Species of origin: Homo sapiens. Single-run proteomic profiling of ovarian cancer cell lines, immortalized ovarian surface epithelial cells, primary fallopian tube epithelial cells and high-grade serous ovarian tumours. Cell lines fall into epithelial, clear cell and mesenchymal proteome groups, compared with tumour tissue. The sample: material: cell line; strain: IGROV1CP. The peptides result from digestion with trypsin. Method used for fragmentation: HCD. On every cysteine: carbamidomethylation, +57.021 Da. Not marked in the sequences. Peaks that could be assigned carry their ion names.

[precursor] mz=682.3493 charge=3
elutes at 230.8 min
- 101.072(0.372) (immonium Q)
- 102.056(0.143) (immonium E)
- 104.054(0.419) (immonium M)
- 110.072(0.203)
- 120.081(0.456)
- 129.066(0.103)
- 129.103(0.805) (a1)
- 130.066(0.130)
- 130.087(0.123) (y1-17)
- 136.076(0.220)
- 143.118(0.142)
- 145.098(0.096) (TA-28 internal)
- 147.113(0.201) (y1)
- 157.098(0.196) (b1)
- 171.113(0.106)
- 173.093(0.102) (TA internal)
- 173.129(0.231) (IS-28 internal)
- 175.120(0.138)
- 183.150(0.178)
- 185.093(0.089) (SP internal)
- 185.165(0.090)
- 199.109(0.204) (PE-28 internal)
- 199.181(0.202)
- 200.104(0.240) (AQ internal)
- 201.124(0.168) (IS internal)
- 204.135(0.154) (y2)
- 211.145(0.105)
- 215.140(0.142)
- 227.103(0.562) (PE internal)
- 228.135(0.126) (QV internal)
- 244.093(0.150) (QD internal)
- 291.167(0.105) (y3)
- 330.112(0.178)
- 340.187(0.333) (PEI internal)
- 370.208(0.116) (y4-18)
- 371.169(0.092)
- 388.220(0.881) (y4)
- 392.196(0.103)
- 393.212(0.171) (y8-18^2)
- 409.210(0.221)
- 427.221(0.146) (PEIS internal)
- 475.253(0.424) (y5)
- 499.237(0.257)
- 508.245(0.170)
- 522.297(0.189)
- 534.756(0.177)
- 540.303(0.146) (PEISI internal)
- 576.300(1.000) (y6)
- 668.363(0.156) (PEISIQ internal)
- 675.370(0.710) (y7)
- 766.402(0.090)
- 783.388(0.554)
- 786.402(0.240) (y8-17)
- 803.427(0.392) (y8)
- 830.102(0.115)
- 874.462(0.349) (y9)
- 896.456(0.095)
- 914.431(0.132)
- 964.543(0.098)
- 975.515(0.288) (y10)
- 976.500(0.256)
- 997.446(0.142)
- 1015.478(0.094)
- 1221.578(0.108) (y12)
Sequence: [+43.0058]-IPEISIQDMTAQVTSPSGK 99%
PTMs: carbamylation on the N-terminus; Chemical formula: C86H145N23O32S; Monoisotopic mass: 2044.0147 Da; Precursor error: +5.6 ppm; Bond coverage: 12 of 18; Protein match: Filamin-A (FLNA, P21333); Residues: 2166-2184; Taxon: Homo sapiens; Measured neutral mass: 2044.026 Da; Stretches of unproven order: P2-Q7, D8-M9